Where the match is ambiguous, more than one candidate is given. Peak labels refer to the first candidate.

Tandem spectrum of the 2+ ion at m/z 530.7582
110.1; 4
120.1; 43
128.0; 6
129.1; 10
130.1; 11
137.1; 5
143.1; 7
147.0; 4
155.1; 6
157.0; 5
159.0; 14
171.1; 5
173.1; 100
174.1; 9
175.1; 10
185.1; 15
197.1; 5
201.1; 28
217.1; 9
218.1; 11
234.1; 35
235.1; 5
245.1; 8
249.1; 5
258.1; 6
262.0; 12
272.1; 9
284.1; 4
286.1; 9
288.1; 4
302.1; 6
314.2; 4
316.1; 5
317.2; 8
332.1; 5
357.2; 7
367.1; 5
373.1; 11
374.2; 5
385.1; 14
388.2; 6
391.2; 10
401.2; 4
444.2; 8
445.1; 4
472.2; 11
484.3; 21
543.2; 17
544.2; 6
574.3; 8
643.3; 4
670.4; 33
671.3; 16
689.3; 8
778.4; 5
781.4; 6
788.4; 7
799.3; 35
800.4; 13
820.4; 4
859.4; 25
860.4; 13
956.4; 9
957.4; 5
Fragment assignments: {"immonium F": 120.1, "immonium W": 159.0, "y1+": 185.1, "a2+": 234.1, "b2-NH3+": 245.1, "b2+": 262.0, "y2+": 314.2, "y3-H2O+": 367.1, "b3-H2O+": 373.1, "y3+": 385.1, "b3+": 391.2, "y4+": 484.3, "y5+": 670.4, "y5+ isotope": 671.3, "y6-H2O+": 781.4, "y6+": 799.3, "y6+ isotope": 800.4, "b7-NH3+": 859.4, "b7-NH3+ isotope": 860.4}
Interpretation: NFEWVAER[+10.0083] [0.99]
PTMs: a heavy SILAC label on R8
Formula: C42[13C]6H67N9[15N]4O14
Monoisotopic mass: 1059.5013 Da
Precursor error: +0.5 ppm
Taxon: Homo sapiens
Residues whose order the peaks leave open: N1-F2

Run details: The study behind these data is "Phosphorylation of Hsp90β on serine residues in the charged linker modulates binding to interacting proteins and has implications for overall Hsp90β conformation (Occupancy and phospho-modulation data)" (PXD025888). The sample was prepared from Homo sapiens. Spectrometer: Orbitrap Fusion. Fragments were measured at unit resolution, so match them within 0.5 m/z.